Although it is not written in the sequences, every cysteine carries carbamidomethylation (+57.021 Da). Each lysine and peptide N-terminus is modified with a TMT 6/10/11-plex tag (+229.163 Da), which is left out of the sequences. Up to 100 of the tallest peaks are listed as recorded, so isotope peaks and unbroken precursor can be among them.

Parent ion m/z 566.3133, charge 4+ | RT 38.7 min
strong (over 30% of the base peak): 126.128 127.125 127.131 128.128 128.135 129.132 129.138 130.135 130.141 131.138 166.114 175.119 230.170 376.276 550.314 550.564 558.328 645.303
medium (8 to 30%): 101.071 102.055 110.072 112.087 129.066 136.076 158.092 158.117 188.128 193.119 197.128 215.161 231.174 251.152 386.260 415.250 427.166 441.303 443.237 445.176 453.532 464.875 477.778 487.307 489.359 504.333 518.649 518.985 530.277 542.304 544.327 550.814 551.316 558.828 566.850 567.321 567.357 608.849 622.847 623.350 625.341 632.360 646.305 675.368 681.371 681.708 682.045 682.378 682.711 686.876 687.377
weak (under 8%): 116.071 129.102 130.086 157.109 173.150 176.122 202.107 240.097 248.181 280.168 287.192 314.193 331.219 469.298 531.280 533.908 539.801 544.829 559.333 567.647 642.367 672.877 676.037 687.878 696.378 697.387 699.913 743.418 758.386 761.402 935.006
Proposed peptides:
- GQDDLKEQLAM(ox)VERR - 0.99
Chemical formula: C89[13C]8H166N26[15N]2O31S; Theoretical neutral mass: 2261.2204 Da; Precursor error: +1.6 ppm; Matched intensity: 68%; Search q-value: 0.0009; From protein: Myosin-4 (Myh4, Q5SX39); Precursor neutral mass: 2261.224 Da; Order not fixed by the main ion series: A10-M11, V12-E13
Labelled peaks: 127.125 is reporter ion | 230.170 is cleaved tag | 130.141 is reporter ion | 175.119 is y1 | 126.128 is reporter ion | 129.138 is reporter ion | 645.303 is b4 | 166.114 is y2++ | 127.131 is reporter ion | 128.128 is reporter ion | 128.135 is reporter ion | 130.135 is reporter ion | 129.132 is reporter ion | 550.564 is prec-CH4SO++++ isotope | 131.138 is reporter ion | 558.328 is b6++ | 550.314 is prec-CH4SO++++ | 530.277 is b3 | 558.828 is b6++ isotope | 550.814 is prec-CH4SO++++ 2nd isotope | 622.847 is b7++ | 686.876 is b8++ | 102.055 is imm E | 646.305 is b4 isotope | 687.377 is b8++ isotope | 623.350 is b7++ isotope | 415.250 is b2 | 112.087 is imm R-NH3 | 158.092 is y1-NH3 | 101.071 is imm Q | 542.304 is y4-NH3 | 231.174 is cleaved tag isotope | 443.237 is y3-NH3 | 559.333 is b6++ 2nd isotope | 157.109 is y1-H2O | 642.367 is y5-CH4SO | 531.280 is b3 isotope | 687.878 is b8++ 2nd isotope | 314.193 is y2-NH3 | 176.122 is y1 isotope | 758.386 is b5 | 287.192 is b1 | 331.219 is y2 | 280.168 is y4++ | 743.418 is b9++

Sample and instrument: Species: Mus musculus. Sample conditions: strain: C57BL/6 background; material: tibialis anterior muscle; health: mixed: healthy and Duchenne muscular dystrophy models; multiplexed genotypes: wild type, mdx, mdx52 (3 mice each); fraction: IEF fraction 68. Proteins were digested with trypsin. Run on Q Exactive, fragmented with HCD.